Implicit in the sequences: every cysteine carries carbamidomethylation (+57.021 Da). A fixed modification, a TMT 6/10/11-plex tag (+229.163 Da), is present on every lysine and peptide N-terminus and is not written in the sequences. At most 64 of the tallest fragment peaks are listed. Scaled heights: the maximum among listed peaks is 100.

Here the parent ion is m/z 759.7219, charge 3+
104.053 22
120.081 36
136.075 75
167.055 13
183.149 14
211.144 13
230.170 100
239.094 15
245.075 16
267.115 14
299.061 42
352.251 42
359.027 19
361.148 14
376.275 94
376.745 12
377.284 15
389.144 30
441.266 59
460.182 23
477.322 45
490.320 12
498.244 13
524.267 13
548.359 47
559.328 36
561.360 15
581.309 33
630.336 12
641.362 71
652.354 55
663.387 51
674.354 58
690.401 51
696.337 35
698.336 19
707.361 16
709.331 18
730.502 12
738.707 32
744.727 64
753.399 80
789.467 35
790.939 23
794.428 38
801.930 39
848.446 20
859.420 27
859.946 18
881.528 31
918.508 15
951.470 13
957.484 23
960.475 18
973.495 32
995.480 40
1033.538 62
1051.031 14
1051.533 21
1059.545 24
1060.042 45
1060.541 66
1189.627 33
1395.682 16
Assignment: FIAEVEDVGMYMDATK - 0.99
Formula: C96[13C]8H163N19[15N]2O31S2
Monoisotopic mass: 2276.1474 Da
Mass error: -1.6 ppm
Share of listed intensity explained: 36%
Backbone bonds with an ion: 13 of 15
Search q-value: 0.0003
Protein: Glutamate 5-kinase (proB, A0A222EXT3)
Protein positions: 187-202
Order taken from the database: F1-I2, V8-G9
Annotation:
104.053 22 immonium M
120.081 36 immonium F
136.075 75 immonium Y
167.055 13 none
183.149 14 none
211.144 13 none
230.170 100 tag ion
239.094 15 none
245.075 16 none
267.115 14 none
299.061 42 none
352.251 42 none
359.027 19 none
361.148 14 none
376.275 94 y_1
376.745 12 none
377.284 15 none
389.144 30 none
441.266 59 none
460.182 23 none
477.322 45 y_2
490.320 12 b_2
498.244 13 none
524.267 13 none
548.359 47 y_3
559.328 36 none
561.360 15 b_3
581.309 33 none
630.336 12 none
641.362 71 none
652.354 55 none
663.387 51 y_4
674.354 58 none
690.401 51 b_4
696.337 35 none
698.336 19 none
707.361 16 none
709.331 18 none
730.502 12 none
738.707 32 none
744.727 64 none
753.399 80 none
789.467 35 b_5
790.939 23 none
794.428 38 y_5
801.930 39 none
848.446 20 none
859.420 27 none
859.946 18 none
881.528 31 none
918.508 15 b_6
951.470 13 none
957.484 23 y_6
960.475 18 none
973.495 32 none
995.480 40 none
1033.538 62 b_7
1051.031 14 none
1051.533 21 none
1059.545 24 none
1060.042 45 none
1060.541 66 none
1189.627 33 b_9
1395.682 16 none

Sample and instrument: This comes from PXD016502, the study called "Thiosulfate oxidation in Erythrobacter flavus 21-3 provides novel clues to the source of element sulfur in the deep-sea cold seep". This sample is of Qipengyuania flava origin. Conditions of this sample: strain: 21-3; genome: CP032228; material: cells; genotype: wild type; medium: 2216E marine broth in artificial seawater. Protease used: trypsin. How were the spectra acquired? On Q Exactive Plus, using HCD.